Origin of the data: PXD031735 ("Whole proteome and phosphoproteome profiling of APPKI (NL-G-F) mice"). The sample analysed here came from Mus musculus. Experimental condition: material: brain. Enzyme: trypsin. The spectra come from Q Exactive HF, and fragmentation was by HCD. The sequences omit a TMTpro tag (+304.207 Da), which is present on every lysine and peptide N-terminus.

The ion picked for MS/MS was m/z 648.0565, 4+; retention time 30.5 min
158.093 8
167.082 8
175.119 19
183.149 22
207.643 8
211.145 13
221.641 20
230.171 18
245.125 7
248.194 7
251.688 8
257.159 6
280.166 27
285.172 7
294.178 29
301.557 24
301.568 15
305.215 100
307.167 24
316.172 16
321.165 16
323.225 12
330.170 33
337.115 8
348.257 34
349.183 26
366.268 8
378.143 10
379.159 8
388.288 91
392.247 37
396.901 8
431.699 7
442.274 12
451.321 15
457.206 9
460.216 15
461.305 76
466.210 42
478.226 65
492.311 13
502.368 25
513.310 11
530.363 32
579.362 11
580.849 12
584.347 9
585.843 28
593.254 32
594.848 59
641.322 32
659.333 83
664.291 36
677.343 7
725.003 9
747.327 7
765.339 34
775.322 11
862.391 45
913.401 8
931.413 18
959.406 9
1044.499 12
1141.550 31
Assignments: whole tag 305.215, y4 478.226, y8 862.391, y9-H3PO4^2 466.210, b1 392.247, y6 664.291, y7 765.339, y5 593.254, y11-H3PO4 1141.550, y3 349.183, y1 175.119, y9-H3PO4 931.413, y4-H2O 460.216, y10-H3PO4 1044.499, int(PLS(+79.97)) 378.143, y1-NH3 158.093, y2-NH3 245.125, y7-H2O 747.327, y8^2 431.699
Call: SM(+15.99)S(+79.97)DPKPLS(+79.97)PTADESSR
Confidence in the match: 85%
Next best: none in contention
Modifications: oxidation on M2, phosphorylation on S3 and phosphorylation on S9; Molecular formula: C89[13C]14H173N23[15N]4O43P2S; Monoisotopic mass: 2588.1728 Da; Precursor error: +9.3 ppm; Share of listed intensity explained: 37%; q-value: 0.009; Source protein: Protein piccolo (Pclo, Q9QYX7); Protein positions: 3608-3624